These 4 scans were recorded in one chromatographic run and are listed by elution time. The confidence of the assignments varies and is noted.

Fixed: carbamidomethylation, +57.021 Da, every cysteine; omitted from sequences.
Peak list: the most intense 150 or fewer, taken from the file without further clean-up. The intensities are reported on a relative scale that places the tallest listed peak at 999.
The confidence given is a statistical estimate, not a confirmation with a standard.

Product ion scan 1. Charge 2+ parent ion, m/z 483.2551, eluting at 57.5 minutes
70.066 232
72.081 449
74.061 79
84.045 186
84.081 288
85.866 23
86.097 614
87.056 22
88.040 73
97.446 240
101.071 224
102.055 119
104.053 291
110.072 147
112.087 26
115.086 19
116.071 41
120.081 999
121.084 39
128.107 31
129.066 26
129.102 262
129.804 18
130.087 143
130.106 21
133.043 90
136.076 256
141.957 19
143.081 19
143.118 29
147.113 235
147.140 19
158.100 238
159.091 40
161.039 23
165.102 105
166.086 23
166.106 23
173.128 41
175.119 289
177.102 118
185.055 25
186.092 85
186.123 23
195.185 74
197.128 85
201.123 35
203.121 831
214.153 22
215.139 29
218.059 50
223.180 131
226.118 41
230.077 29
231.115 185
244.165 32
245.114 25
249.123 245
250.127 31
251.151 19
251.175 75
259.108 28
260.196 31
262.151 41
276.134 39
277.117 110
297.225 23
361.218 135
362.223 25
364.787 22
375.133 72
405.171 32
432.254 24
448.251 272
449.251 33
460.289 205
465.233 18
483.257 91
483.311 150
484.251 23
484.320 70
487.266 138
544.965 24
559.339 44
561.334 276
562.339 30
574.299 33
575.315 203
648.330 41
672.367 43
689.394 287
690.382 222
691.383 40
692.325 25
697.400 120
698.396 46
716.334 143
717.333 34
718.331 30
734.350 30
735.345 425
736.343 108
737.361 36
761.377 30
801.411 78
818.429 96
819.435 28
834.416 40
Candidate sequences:
1. FQ(deam)QISSVR | probable, 85%
2. FQQ(deam)ISSVR | outside chance, 10%
Fragment assignments for the first candidate: F immonium = 120.081, L/I immonium = 86.097, V immonium = 72.081, y1 = 175.119, y6 = 689.394, y5 = 561.334, y4 = 448.251, a2 = 249.123, Q immonium = 101.071, Q-NH3 immonium = 84.045, y3 = 361.218, b2 = 277.117, y7 = 818.429, precursor++ = 483.257, y7-NH3 = 801.411, y6-NH3 = 672.367, F immonium isotope = 121.084, y4 isotope = 449.251, b3 = 405.171, a2 isotope = 250.127, y5 isotope = 562.339, b2-H2O = 259.108, y7 isotope = 819.435, R-NH3 immonium = 112.087, b6 = 692.325, y3 isotope = 362.223

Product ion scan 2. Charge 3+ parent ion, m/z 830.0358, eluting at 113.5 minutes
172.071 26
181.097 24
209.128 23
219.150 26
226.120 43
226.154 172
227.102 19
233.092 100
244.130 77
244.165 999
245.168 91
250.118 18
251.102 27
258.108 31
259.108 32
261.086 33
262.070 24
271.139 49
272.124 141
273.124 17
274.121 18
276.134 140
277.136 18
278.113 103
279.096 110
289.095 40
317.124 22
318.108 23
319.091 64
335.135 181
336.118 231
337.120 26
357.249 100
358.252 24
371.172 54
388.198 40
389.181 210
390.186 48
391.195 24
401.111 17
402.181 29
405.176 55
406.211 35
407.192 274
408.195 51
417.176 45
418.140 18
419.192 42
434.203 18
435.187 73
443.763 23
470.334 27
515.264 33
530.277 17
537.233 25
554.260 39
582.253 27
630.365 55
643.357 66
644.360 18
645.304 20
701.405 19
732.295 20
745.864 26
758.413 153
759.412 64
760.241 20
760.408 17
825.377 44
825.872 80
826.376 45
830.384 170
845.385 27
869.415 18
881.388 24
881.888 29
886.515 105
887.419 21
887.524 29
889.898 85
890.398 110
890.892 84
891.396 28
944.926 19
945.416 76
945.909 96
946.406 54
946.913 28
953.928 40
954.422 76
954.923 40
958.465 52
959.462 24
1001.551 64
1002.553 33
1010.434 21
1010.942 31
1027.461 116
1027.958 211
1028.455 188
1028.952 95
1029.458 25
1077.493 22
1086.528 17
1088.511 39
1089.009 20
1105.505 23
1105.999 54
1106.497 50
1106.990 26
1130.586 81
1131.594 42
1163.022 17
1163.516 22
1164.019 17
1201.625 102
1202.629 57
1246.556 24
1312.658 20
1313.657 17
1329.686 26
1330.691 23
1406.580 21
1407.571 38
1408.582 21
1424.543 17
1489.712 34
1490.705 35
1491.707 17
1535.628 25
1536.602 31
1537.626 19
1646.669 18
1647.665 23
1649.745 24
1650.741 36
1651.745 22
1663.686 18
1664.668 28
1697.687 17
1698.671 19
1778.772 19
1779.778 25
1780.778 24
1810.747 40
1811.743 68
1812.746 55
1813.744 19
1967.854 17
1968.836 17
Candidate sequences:
1. YN(deam)GVFQECCQAEDKGACLLPK | probable, 85%
Fragment assignments: y2 = 244.165, a4 = 407.192, b3 = 336.118, y17++ isotope = 1027.958, y17++ 2nd isotope = 1028.455, y2-H2O = 226.154, y7 = 758.413, int N(deam)GV = 272.124, int FQ = 276.134, y17++ = 1027.461, b2 = 279.096, y15++ isotope = 890.398, y8 = 886.515, y11 = 1201.625, y3 = 357.249, y16-NH3++ isotope = 945.909, y17++ 3rd isotope = 1028.952, y2 isotope = 245.168, y15++ = 889.898, y15++ 2nd isotope = 890.892, y10 = 1130.586, y14++ isotope = 825.872, int DK = 244.130, y16-NH3++ = 945.416, y16++ isotope = 954.422, b4 = 435.187, y9 = 1001.551, y7 isotope = 759.412, b3-NH3 = 319.091, y11 isotope = 1202.629, y5 = 630.365, int FQE = 405.176, y16-NH3++ 2nd isotope = 946.406, y19++ isotope = 1105.999, a4 isotope = 408.195, y19++ 2nd isotope = 1106.497, y14++ 2nd isotope = 826.376, b4-H2O = 417.176, y14++ = 825.377, y10 isotope = 1131.594, int N(deam)GVF = 419.192, int CQ = 289.095, y16++ 2nd isotope = 954.923, y16++ = 953.928, a5 = 554.260, y14 isotope = 1650.741, y13 isotope = 1490.705, y13 = 1489.712, y9 isotope = 1002.553, b2-H2O = 261.086, int QE = 258.108, int GACL = 402.181, y15-NH3++ isotope = 881.888, y8 isotope = 887.524, y16-NH3++ 3rd isotope = 946.913, y15++ 3rd isotope = 891.396, y4 = 470.334, b5 = 582.253, a2 = 251.102, y19++ 3rd isotope = 1106.990, b3 isotope = 337.120, y12 = 1329.686, y15 isotope = 1779.778, b2-NH3 = 262.070, y15-NH3++ = 881.388, y14 = 1649.745, y3 isotope = 358.252, y15 2nd isotope = 1780.778, b3-H2O = 318.108, y12 isotope = 1330.691, y19++ = 1105.505, y8++ = 443.763, y20++ isotope = 1163.516, y14 2nd isotope = 1651.745, y12-NH3 = 1312.658, y6 = 701.405, y15 = 1778.772, y16-H2O++ = 944.926, int FQ isotope = 277.136, int QEC = 418.140, int CL = 274.121, int N(deam)GV isotope = 273.124, y20++ = 1163.022, y13 2nd isotope = 1491.707, y12-NH3 isotope = 1313.657, y20++ 2nd isotope = 1164.019

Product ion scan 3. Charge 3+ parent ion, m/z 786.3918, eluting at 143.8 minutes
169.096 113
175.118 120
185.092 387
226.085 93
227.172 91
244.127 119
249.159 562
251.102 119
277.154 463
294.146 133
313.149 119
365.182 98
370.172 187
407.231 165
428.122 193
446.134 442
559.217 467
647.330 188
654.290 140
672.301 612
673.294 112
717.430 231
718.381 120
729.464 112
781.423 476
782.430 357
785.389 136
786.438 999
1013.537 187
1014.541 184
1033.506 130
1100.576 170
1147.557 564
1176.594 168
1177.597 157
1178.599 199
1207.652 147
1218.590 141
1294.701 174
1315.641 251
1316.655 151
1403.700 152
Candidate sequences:
1. (ac)-ENCLILAVSPANSDLANSDALK | uncertain, 40%
Fragment assignments: b5 = 672.301, y11 = 1147.557, b4 = 559.217, b3 = 446.134, int SP = 185.092, y13 = 1315.641, b3-H2O = 428.122, y6 = 647.330, int SPAN = 370.172, y8-H2O++ = 407.231, y13 isotope = 1316.655, y12 = 1218.590, b5-H2O = 654.290, y10 = 1033.506, y7 = 718.381, int PA = 169.096

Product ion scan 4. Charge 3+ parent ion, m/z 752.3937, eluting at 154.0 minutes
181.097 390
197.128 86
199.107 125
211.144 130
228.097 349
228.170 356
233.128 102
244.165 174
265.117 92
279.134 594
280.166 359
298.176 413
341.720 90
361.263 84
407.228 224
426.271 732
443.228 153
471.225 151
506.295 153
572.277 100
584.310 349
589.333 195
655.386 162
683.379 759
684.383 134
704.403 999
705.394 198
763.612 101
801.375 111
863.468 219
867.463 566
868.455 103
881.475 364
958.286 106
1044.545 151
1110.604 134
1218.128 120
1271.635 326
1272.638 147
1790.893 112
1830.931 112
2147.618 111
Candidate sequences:
1. VPLMELPTYTGSVYPTVKPY | secure, 99%
Fragment assignments: y6 = 704.403, b6 = 683.379, int PTVK = 426.271, y2 = 279.134, y7 = 867.463, int PTV = 298.176, int PT-H2O = 181.097, b8 = 881.475, int PTV-H2O = 280.166, int VK = 228.170, int PLMEL = 584.310, b12-H2O = 1271.635, y3 = 407.228, b8-H2O = 863.468, y5-H2O = 589.333, a6 = 655.386, y4 = 506.295, int PLME = 471.225, b9 = 1044.545, b12-H2O isotope = 1272.638, b6 isotope = 684.383, int PL = 211.144, int PT = 199.107, b17-H2O = 1830.931, int TY = 265.117, b2 = 197.128

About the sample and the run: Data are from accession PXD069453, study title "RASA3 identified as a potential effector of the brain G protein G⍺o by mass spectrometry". In terms of species, the sample is from Mus musculus. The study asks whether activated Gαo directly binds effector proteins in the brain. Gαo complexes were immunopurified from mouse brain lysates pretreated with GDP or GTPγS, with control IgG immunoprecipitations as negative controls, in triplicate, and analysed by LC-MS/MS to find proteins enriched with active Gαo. Conditions of this sample: material: whole brain lysate immunoprecipitate; treatment: anti-Gαo IP, GTPγS; dose: 100 µM nucleotide; extract: gel plug in-gel tryptic digest. Cleaved with trypsin. The spectra come from Q Exactive Plus, and fragmentation was by HCD.